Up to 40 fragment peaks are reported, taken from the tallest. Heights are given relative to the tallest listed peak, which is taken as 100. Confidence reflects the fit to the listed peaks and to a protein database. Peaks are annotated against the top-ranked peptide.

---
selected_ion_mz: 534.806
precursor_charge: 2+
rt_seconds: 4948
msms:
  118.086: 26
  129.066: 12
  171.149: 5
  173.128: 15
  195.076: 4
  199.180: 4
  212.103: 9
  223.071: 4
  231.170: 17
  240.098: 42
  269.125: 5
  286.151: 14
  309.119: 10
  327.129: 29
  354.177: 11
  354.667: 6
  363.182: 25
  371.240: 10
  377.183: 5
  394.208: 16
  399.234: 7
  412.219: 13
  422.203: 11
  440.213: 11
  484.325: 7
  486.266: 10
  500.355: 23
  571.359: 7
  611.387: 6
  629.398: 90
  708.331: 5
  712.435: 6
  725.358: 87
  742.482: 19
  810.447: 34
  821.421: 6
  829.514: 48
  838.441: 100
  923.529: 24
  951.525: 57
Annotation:
118.086 y1 +V
231.170 y2 +L
500.355 y4 +RL
629.398 y5 +E
742.482 y6 +I
829.514 y7 +S
240.098 b2 +[Gln->pyro-Glu]-QQ
327.129 b3 +S
440.213 b4 +I
725.358 b6 +ER
363.182 b6 2+
838.441 b7 +L
951.525 b8 +L
611.387 y5-H2O
223.071 b2-NH3
309.119 b3-H2O
422.203 b4-H2O
708.331 b6-NH3
354.177 b6-H2O 2+
354.667 b6-NH3 2+
821.421 b7-NH3
212.103 a2
412.219 a4
810.447 a7
923.529 a8
286.151 internal-ER
399.234 internal-IER
486.266 internal-SIER
Possible sequences:
1. [Gln->pyro-Glu]-QQSIERLLV, 99%
Mods: cyclisation to pyroglutamate on the N-terminus
Share of listed intensity explained: 89%
Bond coverage: 7 of 8
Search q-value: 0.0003
Stretches of unproven order: Q1-Q2

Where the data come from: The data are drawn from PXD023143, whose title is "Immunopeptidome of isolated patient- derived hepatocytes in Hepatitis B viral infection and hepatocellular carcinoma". Source organism: Homo sapiens. Experimental condition: extract: HLA-I bound peptides (immunoprecipitation). No protease digestion was performed before the peptides were measured. The instrument was Orbitrap Fusion Lumos, and the fragmentation method was HCD.